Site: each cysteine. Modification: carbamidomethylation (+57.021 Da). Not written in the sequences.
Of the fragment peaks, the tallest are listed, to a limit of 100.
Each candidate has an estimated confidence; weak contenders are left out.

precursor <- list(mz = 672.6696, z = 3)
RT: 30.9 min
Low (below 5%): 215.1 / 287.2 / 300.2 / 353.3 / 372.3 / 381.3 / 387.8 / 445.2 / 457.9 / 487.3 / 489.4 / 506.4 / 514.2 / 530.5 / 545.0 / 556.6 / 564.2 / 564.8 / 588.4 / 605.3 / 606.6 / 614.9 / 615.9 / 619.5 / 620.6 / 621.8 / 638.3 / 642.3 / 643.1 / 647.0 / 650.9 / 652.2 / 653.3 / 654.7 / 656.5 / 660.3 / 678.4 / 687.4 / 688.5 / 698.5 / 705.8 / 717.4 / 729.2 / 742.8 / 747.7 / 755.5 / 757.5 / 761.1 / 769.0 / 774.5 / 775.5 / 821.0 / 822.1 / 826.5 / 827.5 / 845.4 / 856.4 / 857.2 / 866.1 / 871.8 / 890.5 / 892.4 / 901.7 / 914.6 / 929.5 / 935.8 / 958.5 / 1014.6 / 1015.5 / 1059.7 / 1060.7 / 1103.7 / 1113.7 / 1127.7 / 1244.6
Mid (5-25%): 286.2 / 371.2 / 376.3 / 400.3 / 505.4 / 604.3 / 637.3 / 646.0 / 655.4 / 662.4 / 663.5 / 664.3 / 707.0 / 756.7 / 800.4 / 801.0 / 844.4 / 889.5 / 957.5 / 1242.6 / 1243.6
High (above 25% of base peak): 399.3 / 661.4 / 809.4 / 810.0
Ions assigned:
y3 +TQK	376.3
y4 +E	505.4
y5 +V	604.3
y6 +G	661.4
y7 +I	774.5
y7^2+	387.8
y8 +D	889.5
y15^2+	809.4
y16^2+ +I	866.1
y17^2+ +A	901.7
b2 +VD	215.1
b3 +A	286.2
b4 +I	399.3
b9	957.5
b10 +G	1014.6
b12 +LD	1242.6
b12^2+	621.8
b13^2+ +I	678.4
b14^2+ +G	707.0
b15^2+ +V	756.7
b16^2+ +E	821.0
y15-18^2+	800.4
a4	371.2
b4 isotope	400.3
y4 isotope	506.4
y5 isotope	605.3
y6 isotope	662.4
y7 isotope	775.5
y8 isotope	890.5
b9 isotope	958.5
b10 isotope	1015.5
b12 isotope	1243.6
Shortlist: {"VDAIPSDQMGLDIGVETQK": "fairly confident, 90%"}
Modifications: none | Chemical formula: C85H142N22O32S | Share of listed intensity explained: 50%

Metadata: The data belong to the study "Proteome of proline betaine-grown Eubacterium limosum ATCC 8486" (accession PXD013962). Taxon: Eubacterium limosum. Conditions of this sample: strain: ATCC 8486; material: cells; medium: defined medium with 50 mM proline betaine; treatment: growth substrate proline betaine. The proteins underwent trypsin digestion. Spectra were acquired on Orbitrap Fusion. MS2 resolution: low (0.5 m/z tolerance).